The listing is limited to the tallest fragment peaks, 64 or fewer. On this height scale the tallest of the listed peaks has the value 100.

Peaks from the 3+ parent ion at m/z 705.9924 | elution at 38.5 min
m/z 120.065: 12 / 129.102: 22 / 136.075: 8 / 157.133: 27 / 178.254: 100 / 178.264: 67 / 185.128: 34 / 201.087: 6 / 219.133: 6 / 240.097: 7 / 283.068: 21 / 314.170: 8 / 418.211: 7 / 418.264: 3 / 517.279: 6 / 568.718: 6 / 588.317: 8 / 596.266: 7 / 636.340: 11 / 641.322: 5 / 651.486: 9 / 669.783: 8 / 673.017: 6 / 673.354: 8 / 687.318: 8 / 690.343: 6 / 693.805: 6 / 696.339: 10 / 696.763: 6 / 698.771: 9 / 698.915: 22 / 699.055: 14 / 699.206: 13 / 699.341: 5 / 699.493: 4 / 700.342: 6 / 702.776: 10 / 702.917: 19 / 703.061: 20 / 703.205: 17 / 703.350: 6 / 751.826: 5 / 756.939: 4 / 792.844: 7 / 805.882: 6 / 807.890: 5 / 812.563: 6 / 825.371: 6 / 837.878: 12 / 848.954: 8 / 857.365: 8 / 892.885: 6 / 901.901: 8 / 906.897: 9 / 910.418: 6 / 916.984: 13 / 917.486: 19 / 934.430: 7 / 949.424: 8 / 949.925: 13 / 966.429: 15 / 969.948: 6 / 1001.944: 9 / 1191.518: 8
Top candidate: LAEQAERYDDM[Oxidation]ASAMKAVT
Match probability: 0.55
Could also be: LAEQAERYDDMASAM[Oxidation]KAVT - 0.45
Positional isomers that this scan does not fully resolve.
Source protein: 14-3-3 protein eta (YWHAH, Q04917) | Taxon: Homo sapiens | Measured neutral mass: 2114.955 Da
Marked peaks (best match): y1 at 120.07, imm. Y at 136.08, a2 at 157.13, b2 at 185.13, y2 at 219.13, b3 at 314.17, int. SAMK at 418.21, y4 at 418.26, b10++ at 596.27, b11++ at 669.78, y7-NH3 at 690.34, y15++ at 837.88, y16++ at 901.90, y17-CH4SO++ at 934.43, b17++ at 949.42, b17++ isotope at 949.93, y17++ at 966.43, y18-CH4SO++ at 969.95, y18++ at 1001.94, b10 at 1191.52

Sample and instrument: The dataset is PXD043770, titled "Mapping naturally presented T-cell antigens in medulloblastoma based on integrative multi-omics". In terms of species, the sample is from Homo sapiens. Immunopeptidomics atlas of medulloblastoma: HLA class I and class II peptides were immunoprecipitated from tumors of patients and sequenced by LC-MS/MS to find tumor-associated antigens, compared against a benign immunopeptidome database and integrated with transcriptomic and epigenetic data. Each tumor gives HLA class I and, for some, class II eluates, often with repeated injections. Sample details: material: brain tumor tissue; clinical group: medulloblastoma; extract: HLA class II immunoprecipitation (Tü39 and L243). There was no protease digestion in this experiment. Fragmentation by HCD; spectra measured on Orbitrap Fusion Lumos.